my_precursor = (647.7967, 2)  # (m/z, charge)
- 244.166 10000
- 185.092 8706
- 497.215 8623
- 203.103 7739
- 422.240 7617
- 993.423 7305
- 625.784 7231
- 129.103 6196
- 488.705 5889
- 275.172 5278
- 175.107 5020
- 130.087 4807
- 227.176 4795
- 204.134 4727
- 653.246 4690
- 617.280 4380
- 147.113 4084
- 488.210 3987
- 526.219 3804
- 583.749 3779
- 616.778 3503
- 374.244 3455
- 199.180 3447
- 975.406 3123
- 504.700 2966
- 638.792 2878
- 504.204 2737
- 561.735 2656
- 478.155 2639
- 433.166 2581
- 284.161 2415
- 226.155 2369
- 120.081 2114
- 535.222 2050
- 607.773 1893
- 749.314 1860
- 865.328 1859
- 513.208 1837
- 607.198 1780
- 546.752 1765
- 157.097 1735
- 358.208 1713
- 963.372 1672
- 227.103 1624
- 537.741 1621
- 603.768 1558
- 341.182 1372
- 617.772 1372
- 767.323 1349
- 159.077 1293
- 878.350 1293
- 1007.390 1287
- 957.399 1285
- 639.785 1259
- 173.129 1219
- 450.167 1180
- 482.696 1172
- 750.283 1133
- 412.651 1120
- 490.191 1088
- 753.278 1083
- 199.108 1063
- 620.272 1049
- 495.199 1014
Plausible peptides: {"TTVPEEELNPK and a calcium ion in place of two protons (+37.947 Da), position not fixed by the fragments": "probable, 90%"}
Protein match: Hypoxia-inducible factor 1-alpha (HIF1A, Q16665)
Organism: Homo sapiens
Fragment annotation: 129.10 [y1-H2O] | 130.09 [y1-NH3] | 147.11 [y1] | 175.11 [a2] | 185.09 [b2-H2O] | 199.11 [int(PE-CO)] | 203.10 [b2] | 226.16 [y2-H2O] | 227.10 [int(PE)] | 244.17 [y2] | 284.16 [b3-H2O] | 341.18 [y3-NH3] | 358.21 [y3] | 488.21 [y8-H2O(2+)] | 488.71 [y8-NH3(2+)] | 497.22 [y8(2+)] | 537.74 [y9-H2O(2+)] | 546.75 [y9(2+)] | 638.79 [precursor-H2O(2+)] | 749.31 [y6-H2O] | 767.32 [y6] | 878.35 [y7-H2O] | 975.41 [y8-H2O] | 993.42 [y8]

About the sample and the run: Material from Homo sapiens was analysed. Sample details: material: in vitro kinase reaction (recombinant GST-HIF1a); treatment: kinase: PLK1 K82R (kinase-dead control). Protease for the digest: trypsin. Peptides were fragmented with HCD and the spectra were recorded on Q Exactive.